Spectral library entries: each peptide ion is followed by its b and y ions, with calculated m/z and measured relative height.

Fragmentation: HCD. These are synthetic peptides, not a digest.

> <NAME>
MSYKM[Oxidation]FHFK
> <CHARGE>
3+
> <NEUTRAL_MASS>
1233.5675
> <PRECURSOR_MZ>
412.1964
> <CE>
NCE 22
mz[147.113] = 37 y1
mz[219.080] = 48 b2
mz[294.181] = 54 y2
mz[363.176] = 14 y5^2
mz[427.223] = 67 y6^2
mz[431.240] = 16 y3
mz[471.204] = 14 b7^2
mz[508.755] = 241 y7^2
mz[552.271] = 999 y8^2
mz[578.309] = 26 y4
mz[725.344] = 39 y5
mz[853.439] = 25 y6

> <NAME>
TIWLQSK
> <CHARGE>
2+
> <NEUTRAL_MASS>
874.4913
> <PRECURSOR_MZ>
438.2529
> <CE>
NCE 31
mz[147.113] = 128 y1
mz[215.139] = 188 b2
mz[234.145] = 94 y2
mz[362.203] = 247 y3
mz[475.287] = 238 y4
mz[661.367] = 999 y5
mz[774.451] = 28 y6

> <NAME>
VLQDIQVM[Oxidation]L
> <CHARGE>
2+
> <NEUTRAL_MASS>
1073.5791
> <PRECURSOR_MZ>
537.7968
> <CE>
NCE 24
mz[132.102] = 518 y1
mz[213.160] = 398 b2
mz[279.137] = 999 y2
mz[341.218] = 170 b3
mz[378.206] = 496 y3
mz[456.245] = 387 b4
mz[506.264] = 296 y4
mz[569.329] = 370 b5
mz[697.388] = 388 b6
mz[734.375] = 99 y6
mz[796.456] = 577 b7
mz[862.434] = 230 y7
mz[943.492] = 375 b8

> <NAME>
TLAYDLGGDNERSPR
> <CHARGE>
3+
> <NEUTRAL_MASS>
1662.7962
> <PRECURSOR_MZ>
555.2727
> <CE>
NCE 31
mz[175.119] = 37 y1
mz[215.139] = 209 b2
mz[258.156] = 4 y4^2
mz[272.172] = 8 y2
mz[286.176] = 61 b3
mz[359.204] = 10 y3
mz[379.699] = 58 y6^2
mz[465.723] = 15 y8^2
mz[494.234] = 107 y9^2
mz[515.305] = 13 y4
mz[550.776] = 260 y10^2
mz[608.289] = 207 y11^2
mz[689.821] = 351 y12^2
mz[725.339] = 999 y13^2
mz[758.390] = 13 y6
mz[781.882] = 29 y14^2

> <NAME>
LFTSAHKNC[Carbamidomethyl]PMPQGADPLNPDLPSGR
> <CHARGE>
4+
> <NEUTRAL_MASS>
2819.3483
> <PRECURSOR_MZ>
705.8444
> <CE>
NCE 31
mz[175.119] = 77 y1
mz[208.616] = 59 y4^2
mz[232.140] = 15 y2
mz[261.160] = 112 b2
mz[265.158] = 20 y5^2
mz[319.172] = 61 y3
mz[371.198] = 574 y7^2
mz[416.225] = 744 y4
mz[428.220] = 111 y8^2
mz[504.908] = 15 b13^3
mz[523.915] = 31 b14^3
mz[529.309] = 631 y5
mz[533.288] = 20 y10^2
mz[578.782] = 18 b10^2
mz[585.936] = 53 b16^3
mz[618.287] = 17 b17^3
mz[626.320] = 18 y12^2
mz[644.336] = 234 y6
mz[657.336] = 69 b6
mz[692.829] = 41 b12^2
mz[693.996] = 31 b19^3
mz[741.389] = 924 y7
mz[756.858] = 102 b13^2
mz[785.369] = 69 b14^2
mz[820.390] = 32 y23^3
mz[820.887] = 97 b15^2
mz[855.432] = 319 y8
mz[878.401] = 999 b16^2
mz[926.927] = 83 b17^2
mz[983.469] = 142 b18^2
mz[1040.491] = 125 b19^2
mz[1059.504] = 35 b9
mz[1287.597] = 104 b11